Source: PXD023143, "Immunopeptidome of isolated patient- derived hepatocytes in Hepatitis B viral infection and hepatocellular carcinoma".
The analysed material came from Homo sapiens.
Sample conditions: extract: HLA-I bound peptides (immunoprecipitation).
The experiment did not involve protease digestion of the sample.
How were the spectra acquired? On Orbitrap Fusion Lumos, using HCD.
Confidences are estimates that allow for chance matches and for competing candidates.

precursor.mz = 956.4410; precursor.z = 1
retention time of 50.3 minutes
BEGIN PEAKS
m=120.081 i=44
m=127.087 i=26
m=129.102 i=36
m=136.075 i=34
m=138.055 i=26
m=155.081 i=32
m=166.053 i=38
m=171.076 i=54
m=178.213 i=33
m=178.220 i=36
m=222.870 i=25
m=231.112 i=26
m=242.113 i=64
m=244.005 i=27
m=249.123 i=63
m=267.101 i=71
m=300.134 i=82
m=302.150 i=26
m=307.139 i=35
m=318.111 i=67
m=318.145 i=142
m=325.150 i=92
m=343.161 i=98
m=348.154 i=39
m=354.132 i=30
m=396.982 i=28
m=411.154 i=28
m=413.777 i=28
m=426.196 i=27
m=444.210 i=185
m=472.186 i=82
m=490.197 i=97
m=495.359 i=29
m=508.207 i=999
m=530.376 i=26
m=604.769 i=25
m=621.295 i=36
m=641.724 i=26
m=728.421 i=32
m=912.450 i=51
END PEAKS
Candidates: {"FTSLPGSTM[Oxidation]": "99%"}
Elemental formula: C41H65N9O15S | Mass error: +1.7 ppm | Cleavages seen: 7 of 8 | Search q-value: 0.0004 | Protein: Protein TFG (TFG, Q92734) | Residues: 363-371 | Organism: Homo sapiens | Measured neutral mass: 955.434 Da | Order not shown by the fragments: F1-T2
Identified fragments: imm F at 120.081; internal PG-CO at 127.087; internal PG at 155.081; y1 at 166.053; internal PGS at 242.113; b2 at 249.123; y2 at 267.101; internal PGST at 343.161; y3 at 354.132; y4 at 411.154; y5-CH4SO at 444.210; y5-H2O at 490.197; y5 at 508.207; y6 at 621.295